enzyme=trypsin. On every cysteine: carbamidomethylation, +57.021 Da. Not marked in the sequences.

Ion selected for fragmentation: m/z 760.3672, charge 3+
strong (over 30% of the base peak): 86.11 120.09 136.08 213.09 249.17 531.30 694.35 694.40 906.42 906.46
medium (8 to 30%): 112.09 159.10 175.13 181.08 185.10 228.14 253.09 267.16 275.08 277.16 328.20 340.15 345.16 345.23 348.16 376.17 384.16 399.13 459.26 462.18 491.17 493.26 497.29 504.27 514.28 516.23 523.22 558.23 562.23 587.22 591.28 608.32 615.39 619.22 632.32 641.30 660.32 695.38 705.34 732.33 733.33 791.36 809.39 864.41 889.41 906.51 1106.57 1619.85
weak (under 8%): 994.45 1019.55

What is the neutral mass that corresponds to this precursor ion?
The value is 2278.080 Da, the product of (m/z − 1.00728) and 3.

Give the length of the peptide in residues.
Residue count: 18.

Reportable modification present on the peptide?
No, nothing to report.

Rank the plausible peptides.
1. YLLNCSFFQSLPDYWGLR (0.99)

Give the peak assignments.
345.23 y3; 531.30 y4; 694.35 y5; 809.39 y6; 906.46 y7; 1019.55 y8; 1106.57 y9; 277.16 b2; 504.27 b4; 328.20 y3-NH3; 514.28 y4-NH3; 791.36 y6-H2O; 889.41 y7-NH3; 733.33 b6-H2O; 136.08 a1; 249.17 a2; 562.23 int PDYW; 732.33 int PDYWGL